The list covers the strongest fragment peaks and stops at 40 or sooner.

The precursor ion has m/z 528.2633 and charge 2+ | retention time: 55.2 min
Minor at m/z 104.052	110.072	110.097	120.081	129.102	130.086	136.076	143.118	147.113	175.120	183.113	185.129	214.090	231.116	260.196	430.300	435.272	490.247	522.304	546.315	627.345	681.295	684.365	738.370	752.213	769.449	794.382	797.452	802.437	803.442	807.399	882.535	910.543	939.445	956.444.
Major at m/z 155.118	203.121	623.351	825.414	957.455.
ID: VMSDTSFLR
Chance of being right: 0.99
Elemental formula: C45H74N12O15S; Calculated mass: 1054.5117 Da; Error: +0.3 ppm; Matched intensity: 51%; Backbone bonds with an ion: 7 of 8; Protein: Male fertility factor kl3 (kl-3, A8Y5B7); Location: 3319-3327; Protein's organism: Drosophila melanogaster; Measured neutral mass: 1054.512 Da
Identified fragments:
104.05	immonium M
120.08	immonium F
175.12	y(1)
203.12	a(2)
231.12	b(2)
435.27	y(3)
522.30	y(4)
623.35	y(5)
738.37	y(6)
807.40	y(7)-H2O
825.41	y(7)
956.44	y(8)

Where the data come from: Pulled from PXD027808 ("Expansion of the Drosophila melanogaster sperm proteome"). organism=Drosophila melanogaster. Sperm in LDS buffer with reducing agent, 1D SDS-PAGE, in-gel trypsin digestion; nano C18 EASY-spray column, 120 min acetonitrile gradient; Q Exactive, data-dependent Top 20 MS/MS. Recorded for this sample: strain: w1118; material: sperm from seminal vesicles; time: 7 days old; medium: cornmeal medium. The proteins underwent trypsin digestion. The experiment used Q Exactive as its mass spectrometer.